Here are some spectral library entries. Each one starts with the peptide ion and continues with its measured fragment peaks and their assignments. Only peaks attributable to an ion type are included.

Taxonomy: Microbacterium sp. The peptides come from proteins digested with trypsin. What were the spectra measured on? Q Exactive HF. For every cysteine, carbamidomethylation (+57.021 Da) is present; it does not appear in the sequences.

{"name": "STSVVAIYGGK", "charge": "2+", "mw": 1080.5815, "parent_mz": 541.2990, "mz": [86.097,129.102,161.092,171.077,171.113,187.108,189.087,204.135,258.109,261.156,276.118,357.175,424.219,537.305,608.340,707.411,806.478,893.509], "intensity": [0.419,0.094,0.579,0.351,0.067,0.229,0.562,0.091,0.746,0.426,0.083,0.170,0.736,0.221,0.719,1.000,0.097,0.544], "assignment": ["imm(L/I)","y1-H2O","a2","b2-H2O","int VA","y2-NH3","b2","y2","b3-H2O","y3","b3","b4-H2O","y4","y5","y6","y7","y8","y9"]}
Posterior probability: 99%